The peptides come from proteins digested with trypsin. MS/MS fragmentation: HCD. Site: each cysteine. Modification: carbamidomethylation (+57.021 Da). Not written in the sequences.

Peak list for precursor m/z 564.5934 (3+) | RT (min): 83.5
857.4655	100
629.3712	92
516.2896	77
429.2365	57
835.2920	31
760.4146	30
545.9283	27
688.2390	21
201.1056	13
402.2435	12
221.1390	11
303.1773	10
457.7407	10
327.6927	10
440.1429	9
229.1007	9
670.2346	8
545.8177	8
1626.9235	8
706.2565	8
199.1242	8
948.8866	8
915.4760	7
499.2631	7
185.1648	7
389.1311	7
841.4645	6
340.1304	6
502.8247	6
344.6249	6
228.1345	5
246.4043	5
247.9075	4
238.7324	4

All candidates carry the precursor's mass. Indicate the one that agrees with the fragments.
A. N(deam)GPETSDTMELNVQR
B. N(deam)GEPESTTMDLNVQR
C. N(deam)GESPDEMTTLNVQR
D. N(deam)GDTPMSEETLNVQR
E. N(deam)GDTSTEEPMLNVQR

Choice E (N(deam)GDTSTEEPMLNVQR). Compare the matched b and y ions: 4 for A, 4 for B, 5 for C, 5 for D and 10 for E.

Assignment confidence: 99%
Interpreted peaks: {"y2": 303.18, "y3": 402.24, "y4": 516.29, "y5": 629.37, "y6": 760.41, "y7": 857.47, "y7^2": 429.24, "b4": 389.13, "b7": 706.26, "b8": 835.29, "y4-17": 499.26, "b7-18": 688.24, "internal PM-28": 201.11, "internal LN": 228.13, "internal PM": 229.10}